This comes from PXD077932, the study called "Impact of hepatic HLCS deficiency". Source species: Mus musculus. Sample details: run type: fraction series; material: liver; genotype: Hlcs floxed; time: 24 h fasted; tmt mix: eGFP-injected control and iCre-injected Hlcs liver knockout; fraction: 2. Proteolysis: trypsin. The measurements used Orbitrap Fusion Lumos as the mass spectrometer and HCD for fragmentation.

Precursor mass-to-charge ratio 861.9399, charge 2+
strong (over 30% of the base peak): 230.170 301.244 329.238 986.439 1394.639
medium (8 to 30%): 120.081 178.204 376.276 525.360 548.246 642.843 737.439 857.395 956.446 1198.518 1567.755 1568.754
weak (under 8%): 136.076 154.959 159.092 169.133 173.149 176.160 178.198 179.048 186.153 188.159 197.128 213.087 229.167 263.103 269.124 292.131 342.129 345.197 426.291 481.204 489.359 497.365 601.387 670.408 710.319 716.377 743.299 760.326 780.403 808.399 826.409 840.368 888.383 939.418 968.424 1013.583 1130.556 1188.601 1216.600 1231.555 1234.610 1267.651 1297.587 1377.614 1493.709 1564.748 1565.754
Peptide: [+229.1629]-VPVPDERFDFLC[+57.0215]
Chance of being right: 98%
Modifications: a TMT 6/10/11-plex tag on the N-terminus and carbamidomethylation on C12
Chemical formula: C76[13C]4H120N17[15N]O22S
Theoretical neutral mass: 1721.8650 Da
Cleavages seen: 8 of 11
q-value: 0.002
Organism: Mus musculus
Termini: one end was not made by the enzyme
Annotation: 230.170 (tag ion), 1394.639 (y_11), 986.439 (y_7), 301.244 (a_1), 329.238 (b_1), 1198.518 (y_9), 642.843 (b_9 2+), 525.360 (b_3), 548.246 (int DERF), 857.395 (y_6), 737.439 (b_5), 120.081 (Imm-F), 169.133 (int PV-CO), 1267.651 (b_9-NH3), 760.326 (int PDERFD), 179.048 (y_1), 968.424 (y_7-H2O), 426.291 (b_2), 197.128 (int PV), 1297.587 (y_10), 213.087 (int PD), 497.365 (a_3), 840.368 (y_6-NH3), 716.377 (b_10 2+), 342.129 (int PDE), 1377.614 (y_11-NH3), 263.103 (int FD), 292.131 (y_2)